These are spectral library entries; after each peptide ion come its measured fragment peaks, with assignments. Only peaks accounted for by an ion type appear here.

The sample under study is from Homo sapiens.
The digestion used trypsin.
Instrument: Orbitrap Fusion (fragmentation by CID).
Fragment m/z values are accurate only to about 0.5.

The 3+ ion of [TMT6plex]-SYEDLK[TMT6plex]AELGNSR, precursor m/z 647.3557
	433.50 / 2 <y4>
	546.54 / 10 <y5>
	552.74 / 3 <y8^2+>
	598.30 / 13 <b6^2+>
	609.45 / 100 <b3>
	633.68 / 9 <b7^2+>
	666.78 / 6 <y10^2+>
	698.38 / 31 <b8^2+>
	724.44 / 35 <b4>
	725.62 / 13 <b4 isotope>
	731.25 / 3 <y11^2+>
	883.34 / 13 <b12^2+>
How sure: 0.99

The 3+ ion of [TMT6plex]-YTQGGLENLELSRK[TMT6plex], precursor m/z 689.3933
	366.96 / 12 <y4^2+>
	376.41 / 21 <y1>
	377.38 / 6 <y1 isotope>
	393.39 / 7 <b1>
	545.18 / 27 <y7^2+>
	602.48 / 16 <y3-17>
	603.76 / 16 <b9^2+>
	622.50 / 10 <b3>
	668.26 / 100 <b10^2+>
	683.62 / 7 <precursor-18^3+>
	715.52 / 12 <b11-18^2+ or y4-17>
	723.33 / 18 <y11^2+>
	732.40 / 5 <y4>
	736.31 / 10 <b5>
	787.35 / 13 <y12^2+>
	837.89 / 45 <y13^2+>
	846.34 / 19 <b13^2+>
	861.35 / 5 <y5>
	956.68 / 62 <y6-18>
How sure: 0.99

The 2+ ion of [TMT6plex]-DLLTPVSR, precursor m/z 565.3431
	345.30 / 30 <b1>
	458.32 / 39 <b2 or y4>
	556.44 / 100 <precursor-18^2+>
	571.39 / 16 <b3>
	672.66 / 73 <y6 or b4>
	785.57 / 45 <y7>
How sure: 0.99

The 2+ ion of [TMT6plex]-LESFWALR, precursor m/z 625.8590
	315.19 / 16 <a1>
	343.23 / 22 <b1>
	444.35 / 18 <a2>
	472.29 / 45 <b2>
	545.32 / 14 <y4>
	559.25 / 18 <b3>
	616.46 / 45 <precursor-18^2+>
	688.15 / 16 <b4-18>
	692.22 / 20 <y5>
	706.35 / 57 <b4>
	779.28 / 75 <y6>
	892.31 / 47 <b5>
	908.26 / 54 <y7>
	909.34 / 19 <y7 isotope>
	963.17 / 100 <b6>
	964.20 / 37 <b6 isotope>
How sure: 0.99

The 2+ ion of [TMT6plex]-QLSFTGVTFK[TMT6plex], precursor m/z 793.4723
	330.24 / 17 <a1>
	358.30 / 52 <b1 or y1-18>
	376.32 / 38 <y1>
	471.36 / 31 <b2>
	523.40 / 29 <y2>
	558.31 / 39 <b3>
	559.46 / 10 <b3 isotope>
	624.35 / 56 <y3>
	625.34 / 10 <y3 isotope>
	677.40 / 11 <a4>
	687.31 / 18 <b4-18>
	705.35 / 36 <b4>
	723.46 / 22 <y4>
	780.36 / 59 <y5>
	784.56 / 100 <precursor-18^2+>
	806.29 / 23 <b5>
	863.45 / 29 <b6>
	881.71 / 63 <y6>
	962.32 / 40 <b7>
	963.49 / 10 <b7 isotope>
	1028.45 / 58 <y7>
	1063.31 / 20 <b8>
	1115.36 / 60 <y8>
	1116.48 / 19 <y8 isotope>
	1192.53 / 11 <b9-18>
	1228.47 / 51 <y9>
	1229.47 / 13 <y9 isotope>
How sure: 0.99